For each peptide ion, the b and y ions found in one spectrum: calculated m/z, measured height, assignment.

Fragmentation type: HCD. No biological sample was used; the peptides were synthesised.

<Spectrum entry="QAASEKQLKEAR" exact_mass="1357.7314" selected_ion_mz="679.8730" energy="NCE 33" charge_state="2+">
<mz_array>246.1561 744.4363 1159.6429 1088.6058 872.5312 580.3251 615.8437 616.3777 503.2936 200.1030 175.1190 271.1401 544.8066 436.7693 375.1987 1001.5738 358.1721</mz_array>
<intensity_array>100.0 75.2 71.4 67.7 56.2 51.5 44.9 36.1 34.5 32.2 30.3 27.7 27.6 21.1 20.1 16.8 14.0</intensity_array>
<ion>"y2" "y6" "y10" "y9" "y7" "y10²⁺" "y11²⁺" "y5" "y4" "b2" "y1" "b3" "y9²⁺" "y7²⁺" "y3" "y8" "b4"</ion>
</Spectrum>

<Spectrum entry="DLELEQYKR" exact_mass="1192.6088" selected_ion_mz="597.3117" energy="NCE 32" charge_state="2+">
<mz_array>836.4625 723.3784 965.5051 229.1183 358.1609 594.3358 483.2562 175.1190 418.7349 539.7982 466.2773 303.2139 471.2449 362.1928 600.2875 297.6715 728.3461 891.4094 1078.5891</mz_array>
<intensity_array>100.0 99.4 84.6 82.9 65.8 50.4 38.7 30.2 26.1 24.4 19.8 11.8 9.2 5.0 4.9 1.6 1.5 0.9 0.7</intensity_array>
<ion>"y6" "y5" "y7" "b2" "b3" "y4" "y7²⁺" "y1" "y6²⁺" "y8²⁺" "y3" "y2" "b4" "y5²⁺" "b5" "y4²⁺" "b6" "b7" "y8"</ion>
</Spectrum>

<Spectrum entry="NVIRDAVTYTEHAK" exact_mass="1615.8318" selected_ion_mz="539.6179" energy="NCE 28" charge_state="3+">
<mz_array>702.3675 748.3624 849.4101 585.2991 669.3679 768.4363 425.2087 374.6848 335.1876 214.1186 869.4839 355.2088 147.1128 484.2514 751.9017 645.8255 435.2456 598.3307 218.1499 293.1532 384.7218 948.4785 474.7429 735.8704 567.3011 700.3519 1032.5472 516.7773 510.2614 327.2027 299.6690</mz_array>
<intensity_array>100.0 62.8 60.6 59.3 58.1 47.2 35.0 22.1 20.4 19.0 17.5 12.8 12.7 12.3 9.4 9.3 8.9 6.1 6.0 5.3 4.6 4.5 4.1 3.9 3.6 2.9 2.3 2.1 1.8 1.6 1.5</intensity_array>
<ion>"y12²⁺" "y6" "y7" "y5" "b6" "b7" "y7²⁺" "y6²⁺" "b6²⁺" "b2" "b8" "y3" "y1" "y4" "y13²⁺" "y11²⁺" "b8²⁺" "b5" "y2" "y5²⁺" "b7²⁺" "y8" "y8²⁺" "b13²⁺" "b10²⁺" "b12²⁺" "b9" "b9²⁺" "y9²⁺" "b3" "b5²⁺"</ion>
</Spectrum>

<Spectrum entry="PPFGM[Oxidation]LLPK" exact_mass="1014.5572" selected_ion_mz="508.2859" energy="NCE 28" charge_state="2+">
<mz_array>459.7595 244.1656 772.4062 918.5117 659.3221 821.4590 674.3906 546.2381 147.1128 342.1812 357.2496 195.1128 411.2331 399.2027 470.3337 617.3691</mz_array>
<intensity_array>100.0 99.3 71.4 34.9 30.8 16.9 9.9 9.5 6.5 4.2 3.7 3.7 2.3 1.9 1.1 0.8</intensity_array>
<ion>"y8²⁺" "y2" "b7" "y8" "b6" "y7" "y6" "b5" "y1" "b3" "y3" "b2" "y7²⁺" "b4" "y4" "y5"</ion>
</Spectrum>

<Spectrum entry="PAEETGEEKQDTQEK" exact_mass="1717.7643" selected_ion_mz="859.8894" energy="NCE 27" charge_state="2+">
<mz_array>775.8445 505.2617 1191.5488 1292.5964 427.1823 298.1397 811.3630 1214.5172 843.3367 711.3232 748.3472 786.8366 1421.6390 1005.4847 971.4316 1443.6234 276.1554 714.2941 169.0972 404.2140</mz_array>
<intensity_array>100.0 95.4 72.0 59.9 59.2 57.7 53.4 53.2 53.0 50.2 43.5 40.2 38.0 37.4 35.3 34.8 32.5 31.7 27.2 26.2</intensity_array>
<ion>"y13²⁺" "y4" "y10" "y11" "b4" "b3" "y14²⁺" "b11" "b8" "y12²⁺" "y6" "b14²⁺" "y12" "y8" "b9" "b13" "y2" "b7" "b2" "y3"</ion>
</Spectrum>

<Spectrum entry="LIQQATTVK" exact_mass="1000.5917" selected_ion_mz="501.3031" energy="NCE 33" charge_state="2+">
<mz_array>775.4308 147.1128 519.3137 647.3723 347.2289 227.1754 448.2766 246.1812 888.5149 355.2340</mz_array>
<intensity_array>100.0 82.2 62.7 45.1 42.2 38.0 36.0 20.5 14.6 8.1</intensity_array>
<ion>"y7" "y1" "y5" "y6" "y3" "b2" "y4" "y2" "y8" "b3"</ion>
</Spectrum>

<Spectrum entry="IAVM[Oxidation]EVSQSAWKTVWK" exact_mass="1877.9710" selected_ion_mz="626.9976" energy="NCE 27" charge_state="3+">
<mz_array>798.3979 847.9322 883.4507 724.8802 185.1284 660.3589 610.8248 333.1921 284.1969 1220.6422 847.4825 1005.5516 147.1128 533.3082 661.4032 431.2323 918.5196 560.2748 503.2794 659.3433 874.4339 424.2449 567.3087 432.2605 1133.6102 1448.7533 1319.7107 724.3661 459.7634 1218.5823 866.9400 773.9003 1032.5031 961.4659</mz_array>
<intensity_array>100.0 79.8 63.4 55.1 44.1 23.7 21.5 13.5 10.3 9.0 8.3 8.1 7.8 6.5 6.2 4.7 4.7 3.6 3.3 3.0 3.0 2.6 2.5 2.3 2.2 2.1 1.8 1.6 1.2 0.7 0.6 0.6 0.6 0.6</intensity_array>
<ion>"y13²⁺" "y14²⁺" "y15²⁺" "y12²⁺" "b2" "y11²⁺" "y10²⁺" "y2" "b3" "y10" "y6" "y8" "y1" "y4" "y5" "b4" "y7" "b5" "y8²⁺" "b6" "b8" "y6²⁺" "y9²⁺" "y3" "y9" "y12" "y11" "b13²⁺" "y7²⁺" "b11" "b15²⁺" "b14²⁺" "b10" "b9"</ion>
</Spectrum>

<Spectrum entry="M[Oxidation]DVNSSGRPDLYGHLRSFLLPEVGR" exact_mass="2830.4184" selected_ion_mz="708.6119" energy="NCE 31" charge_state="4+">
<mz_array>824.1031 857.1260 786.0889 263.0696 895.4683 362.1380 557.3042 757.0782 279.1557 728.0675 878.9965 331.2088 985.0363 175.1190 740.9228 822.4545 670.3882 476.1810 721.3531 460.2514 1081.5260 657.0267 759.0478 712.4120</mz_array>
<intensity_array>100.0 41.5 33.4 29.3 23.9 21.9 16.3 15.6 8.7 7.1 6.7 6.1 6.0 4.1 3.8 3.8 2.3 2.3 2.1 1.8 1.7 1.7 1.5 1.4</intensity_array>
<ion>"y22³⁺" "y23³⁺" "y21³⁺" "b2" "y24³⁺" "b3" "y5" "y20³⁺" "y5²⁺" "y19³⁺" "y15²⁺" "y3" "y17²⁺" "y1" "y13²⁺" "y14²⁺" "y6" "b4" "b19³⁺" "y4" "b19²⁺" "y17³⁺" "b20³⁺" "y12²⁺"</ion>
</Spectrum>

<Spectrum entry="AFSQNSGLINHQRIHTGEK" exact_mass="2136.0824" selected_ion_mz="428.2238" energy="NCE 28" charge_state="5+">
<mz_array>610.3182 666.8602 501.6111 444.9092 553.2967 219.1128 482.6039 611.3223 484.7672 147.1128 530.6218 434.2245 751.9130 407.2145 723.4022 602.3116 548.2463 333.1768 369.2002 571.2834 306.1448 585.2885 420.7379 795.4290 968.5272 684.3675 852.4399 852.4504 568.6290 568.6360 276.1554</mz_array>
<intensity_array>100.0 80.0 73.2 65.9 43.9 38.6 33.2 24.7 24.1 23.0 22.8 21.8 21.1 19.5 12.1 11.5 10.2 9.1 9.0 7.7 7.3 6.3 6.3 5.1 4.4 4.1 2.5 2.5 2.0 2.0 2.0</intensity_array>
<ion>"y10²⁺" "y11²⁺" "y13³⁺" "y11³⁺" "y9²⁺" "b2" "y12³⁺" "y16³⁺" "y8²⁺" "y1" "y14³⁺" "y4" "y13²⁺" "y10³⁺" "y12²⁺" "b16³⁺" "b5" "y3" "y9³⁺" "y5" "b3" "b11²⁺" "y7²⁺" "y14²⁺" "y8" "y6" "b15²⁺" "y15²⁺" "b15³⁺" "y15³⁺" "y2"</ion>
</Spectrum>